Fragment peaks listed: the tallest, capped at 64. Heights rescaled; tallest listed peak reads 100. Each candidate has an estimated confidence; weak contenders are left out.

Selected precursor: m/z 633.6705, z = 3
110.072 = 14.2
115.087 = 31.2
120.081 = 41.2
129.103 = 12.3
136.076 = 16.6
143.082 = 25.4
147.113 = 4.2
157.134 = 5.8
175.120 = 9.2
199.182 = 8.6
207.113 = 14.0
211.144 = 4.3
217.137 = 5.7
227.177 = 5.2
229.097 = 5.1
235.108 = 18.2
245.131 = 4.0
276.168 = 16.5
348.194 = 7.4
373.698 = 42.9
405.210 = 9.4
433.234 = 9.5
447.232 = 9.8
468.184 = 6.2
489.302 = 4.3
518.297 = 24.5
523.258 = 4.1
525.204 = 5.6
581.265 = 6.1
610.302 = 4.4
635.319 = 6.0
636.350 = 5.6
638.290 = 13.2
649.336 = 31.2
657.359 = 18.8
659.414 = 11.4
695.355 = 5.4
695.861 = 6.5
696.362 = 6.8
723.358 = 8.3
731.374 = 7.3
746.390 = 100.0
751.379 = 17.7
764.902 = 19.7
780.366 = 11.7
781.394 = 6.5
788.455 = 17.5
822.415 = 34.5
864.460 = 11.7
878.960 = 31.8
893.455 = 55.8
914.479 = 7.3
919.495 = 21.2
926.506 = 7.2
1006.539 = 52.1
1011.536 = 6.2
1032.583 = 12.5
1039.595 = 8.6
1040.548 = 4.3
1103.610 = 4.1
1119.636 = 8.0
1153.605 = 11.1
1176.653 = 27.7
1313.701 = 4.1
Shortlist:
* AALDSGAHGIIFPMIETR (99%)
PTMs: none
Chemical formula: C84H135N23O25S
Monoisotopic mass: 1897.9720 Da
Precursor error: +9.3 ppm
Intensity explained: 67%
Protein match: HPCH/HPAI aldolase family protein (DVU_0343, Q72F71)
Protein positions: 83-100
Species: Nitratidesulfovibrio vulgaris
Precursor neutral mass: 1897.990 Da
Residues whose order the peaks leave open: S5-A7
Fragment annotation: 746.39 [y(6)] | 893.46 [b(10)] | 1006.54 [b(11)] | 373.70 [y(6)^2] | 120.08 [immonium F] | 822.42 [y(15)^2] | 878.96 [y(16)^2] | 115.09 [a(2)] | 649.34 [y(5)] | 1176.65 [y(10)] | 143.08 [b(2)] | 518.30 [y(4)] | 764.90 [y(14)^2] | 657.36 [y(11)^2] | 276.17 [y(2)] | 110.07 [immonium H] | 780.37 [b(9)] | 1153.61 [b(12)] | 447.23 [b(10)^2] | 405.21 [y(3)] | 175.12 [y(1)] | 199.18 [internal-II-CO] | 1119.64 [y(9)] | 914.48 [y(17)^2] | 227.18 [internal-II] | 1313.70 [y(11)] | 245.13 [internal-FP]

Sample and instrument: Species listed for the study: Nitratidesulfovibrio vulgaris str. Hildenborough and Methanococcus maripaludis S2. Sample conditions: material: whole cells; medium: CCMA medium, anaerobic, 37 °C; time: stationary phase. Proteins were proteolysed with trypsin. The instrument was Orbitrap Exploris 480, and the fragmentation method was HCD.